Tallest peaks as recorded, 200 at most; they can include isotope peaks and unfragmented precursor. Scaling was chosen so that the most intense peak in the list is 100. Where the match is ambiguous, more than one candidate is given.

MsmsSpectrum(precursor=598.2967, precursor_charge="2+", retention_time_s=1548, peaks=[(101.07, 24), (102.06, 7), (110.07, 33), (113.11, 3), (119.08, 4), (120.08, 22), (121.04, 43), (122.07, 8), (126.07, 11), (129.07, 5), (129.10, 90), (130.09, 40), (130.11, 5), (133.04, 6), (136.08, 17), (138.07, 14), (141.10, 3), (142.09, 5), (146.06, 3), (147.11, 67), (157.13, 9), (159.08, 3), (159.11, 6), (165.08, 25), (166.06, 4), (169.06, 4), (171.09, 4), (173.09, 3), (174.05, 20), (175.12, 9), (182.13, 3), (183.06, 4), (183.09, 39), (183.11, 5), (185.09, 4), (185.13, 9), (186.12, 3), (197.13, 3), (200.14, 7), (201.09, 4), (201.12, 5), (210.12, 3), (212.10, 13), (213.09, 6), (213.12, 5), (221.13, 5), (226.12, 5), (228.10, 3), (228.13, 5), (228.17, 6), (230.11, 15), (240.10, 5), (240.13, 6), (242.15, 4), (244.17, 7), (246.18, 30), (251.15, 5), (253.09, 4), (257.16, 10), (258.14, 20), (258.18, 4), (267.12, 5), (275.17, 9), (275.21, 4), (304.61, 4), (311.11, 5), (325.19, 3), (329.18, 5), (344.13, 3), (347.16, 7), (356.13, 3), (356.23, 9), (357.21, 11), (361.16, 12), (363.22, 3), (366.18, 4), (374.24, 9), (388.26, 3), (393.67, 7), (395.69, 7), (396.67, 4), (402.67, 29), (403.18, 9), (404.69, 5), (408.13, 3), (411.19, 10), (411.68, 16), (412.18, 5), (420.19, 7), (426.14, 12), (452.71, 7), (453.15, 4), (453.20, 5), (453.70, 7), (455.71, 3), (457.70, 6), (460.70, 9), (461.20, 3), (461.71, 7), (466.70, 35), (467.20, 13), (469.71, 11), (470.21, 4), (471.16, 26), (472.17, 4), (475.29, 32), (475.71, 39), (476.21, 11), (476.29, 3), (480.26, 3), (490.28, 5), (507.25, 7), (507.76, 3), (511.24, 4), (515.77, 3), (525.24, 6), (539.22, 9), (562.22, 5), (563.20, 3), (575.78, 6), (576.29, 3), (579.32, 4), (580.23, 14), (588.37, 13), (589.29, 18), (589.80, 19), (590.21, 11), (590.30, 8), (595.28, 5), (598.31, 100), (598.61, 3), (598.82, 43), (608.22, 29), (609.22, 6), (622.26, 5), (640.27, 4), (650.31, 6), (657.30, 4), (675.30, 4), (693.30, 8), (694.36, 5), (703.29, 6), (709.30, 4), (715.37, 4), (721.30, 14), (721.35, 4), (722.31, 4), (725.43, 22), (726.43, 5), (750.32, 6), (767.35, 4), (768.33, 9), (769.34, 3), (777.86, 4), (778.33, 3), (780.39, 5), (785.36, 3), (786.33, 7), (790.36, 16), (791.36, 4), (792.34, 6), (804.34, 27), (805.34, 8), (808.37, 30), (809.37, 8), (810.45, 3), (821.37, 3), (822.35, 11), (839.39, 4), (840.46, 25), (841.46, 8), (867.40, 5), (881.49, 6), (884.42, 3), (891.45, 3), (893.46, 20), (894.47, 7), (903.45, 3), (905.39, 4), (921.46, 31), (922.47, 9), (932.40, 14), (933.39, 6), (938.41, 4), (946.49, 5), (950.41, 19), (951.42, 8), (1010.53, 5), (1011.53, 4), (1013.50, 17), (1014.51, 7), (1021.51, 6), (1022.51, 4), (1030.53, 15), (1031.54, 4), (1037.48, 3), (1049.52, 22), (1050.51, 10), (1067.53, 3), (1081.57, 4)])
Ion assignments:
- y1, 147.11
- y2, 246.18
- y3, 374.24
- y4, 475.29
- y5, 588.37
- y6, 725.43
- y6^2, 363.22
- y7, 840.46
- b2, 356.13
- b3, 471.16
- b4, 608.22
- b4^2, 304.61
- b5, 721.30
- b5^2, 361.16
- b6, 822.35
- b6^2, 411.68
- b7, 950.41
- b7^2, 475.71
- b8^2, 525.24
- y1-18, 129.10
- y1-17, 130.09
- y2-18, 228.17
- y3-18, 356.23
- y3-17, 357.21
- b3-18, 453.15
- b4-18, 590.21
- b5-18, 703.29
- b6-18, 804.34
- b6-18^2, 402.67
- b7-18, 932.40
- b7-18^2, 466.70
- a4, 580.23
- prec-18^2, 589.29
- internal TQV, 329.18
- internal DHL, 366.18
- internal HLTQ, 480.26
- imm. Q, 101.07
- imm. H, 110.07
- y1-18 isotope, 130.11
- b6-18^2 isotope, 403.18
- b6^2 isotope, 412.18
- b7-18^2 isotope, 467.20
- b3 isotope, 472.17
- b7^2 isotope, 476.21
- y4 isotope, 476.29
- b4 isotope, 609.22
- b5 isotope, 722.31
- y6 isotope, 726.43
- b6-18 isotope, 805.34
- y7 isotope, 841.46
- b7 isotope, 951.42
Likeliest peptide: HW(+31.99)DHLTQVK
Match confidence: probable
Explained intensity: 41%
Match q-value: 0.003
Protein: Enoyl-CoA hydratase, mitochondrial (ECHS1, P30084)
Location: 119-127
Measured neutral mass: 1194.579 Da

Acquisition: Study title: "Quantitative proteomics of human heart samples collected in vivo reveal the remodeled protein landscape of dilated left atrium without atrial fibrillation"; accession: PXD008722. Sample origin: Homo sapiens. Sample details: material: right atrium biopsy; clinical group: mitral valve regurgitation; fraction: 2. Digestion was done with trypsin. Acquisition details: instrument Q Exactive, fragmentation HCD.